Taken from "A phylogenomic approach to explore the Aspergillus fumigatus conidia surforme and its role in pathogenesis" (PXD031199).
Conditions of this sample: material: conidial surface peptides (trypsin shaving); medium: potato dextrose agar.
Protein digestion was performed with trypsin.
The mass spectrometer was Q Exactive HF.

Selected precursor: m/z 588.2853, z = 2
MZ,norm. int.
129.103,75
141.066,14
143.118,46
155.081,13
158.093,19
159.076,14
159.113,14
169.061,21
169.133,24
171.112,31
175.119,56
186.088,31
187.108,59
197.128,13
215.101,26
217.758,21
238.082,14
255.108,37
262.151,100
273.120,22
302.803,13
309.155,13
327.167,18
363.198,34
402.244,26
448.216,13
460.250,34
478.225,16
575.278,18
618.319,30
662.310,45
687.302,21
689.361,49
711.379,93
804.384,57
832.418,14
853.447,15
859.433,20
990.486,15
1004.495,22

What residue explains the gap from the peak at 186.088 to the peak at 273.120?
Gap 87.032: serine (S), residue mass 87.032.

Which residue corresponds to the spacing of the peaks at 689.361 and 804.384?
Gap: 115.023 | Match: aspartate (D) | Residue mass: 115.027

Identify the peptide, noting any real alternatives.
ANSVDAGLADSR
Confidence in the match: almost certain, 99%

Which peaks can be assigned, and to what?
158.093: a2 | 169.061: b2-NH3 | 175.119: y1 | 186.088: b2 | 255.108: b3-H2O | 262.151: y2 | 273.120: b3 | 448.216: y4 | 618.319: y6 | 689.361: y7 | 804.384: y8 | 990.486: y10

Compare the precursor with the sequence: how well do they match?
Error in ppm: -1.5 (calculated m/z 588.2862).

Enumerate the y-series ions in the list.
y1, y2, y4, y6, y7, y8 and y10.

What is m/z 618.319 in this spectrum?
At m/z 618.319 the ion is y6, which denotes the last 6 residues (GLADSR), charge 1+.